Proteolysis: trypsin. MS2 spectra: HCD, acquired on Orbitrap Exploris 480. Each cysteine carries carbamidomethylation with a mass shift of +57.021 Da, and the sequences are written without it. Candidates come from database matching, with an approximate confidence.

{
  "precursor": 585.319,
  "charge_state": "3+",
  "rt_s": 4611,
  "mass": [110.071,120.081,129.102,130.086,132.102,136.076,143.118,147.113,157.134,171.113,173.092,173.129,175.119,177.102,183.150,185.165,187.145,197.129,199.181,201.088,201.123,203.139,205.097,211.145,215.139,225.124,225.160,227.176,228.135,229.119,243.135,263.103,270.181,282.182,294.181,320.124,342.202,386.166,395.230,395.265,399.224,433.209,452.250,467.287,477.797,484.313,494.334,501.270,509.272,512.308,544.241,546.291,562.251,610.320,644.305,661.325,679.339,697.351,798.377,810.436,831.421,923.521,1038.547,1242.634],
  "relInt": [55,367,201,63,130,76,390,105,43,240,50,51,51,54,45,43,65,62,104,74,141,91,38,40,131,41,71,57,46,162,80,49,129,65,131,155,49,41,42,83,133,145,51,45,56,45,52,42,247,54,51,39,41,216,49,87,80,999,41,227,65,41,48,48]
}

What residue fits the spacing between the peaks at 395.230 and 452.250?
The two peaks differ by 57.020; this matches glycine (G), residue mass 57.021.

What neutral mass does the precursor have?
1752.935 Da, the result of (m/z minus 1.00728) times 3.

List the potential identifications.
GLVELGFDLISTGGTFK
How sure: confident

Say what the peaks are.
[(120.081, "imm. F"), (129.102, "y1-H2O"), (130.086, "y1-NH3"), (143.118, "a2"), (147.113, "y1"), (171.113, "b2"), (173.129, "int IS-CO"), (177.102, "int GF-CO"), (199.181, "int LI-CO"), (201.123, "int IS"), (205.097, "int GF"), (215.139, "int EL-CO"), (225.124, "int EL-H2O"), (227.176, "int LI"), (229.119, "int VE"), (243.135, "int EL"), (263.103, "int FD"), (270.181, "b3"), (294.181, "y2"), (320.124, "int GFD"), (342.202, "int LVE"), (395.230, "y3"), (399.224, "b4"), (433.209, "int LGFD"), (452.250, "y4"), (484.313, "a5"), (509.272, "y5"), (512.308, "b5"), (610.320, "y6"), (679.339, "y7-H2O"), (697.351, "y7"), (810.436, "y8"), (831.421, "b8"), (923.521, "y9"), (1038.547, "y10"), (1242.634, "y12")]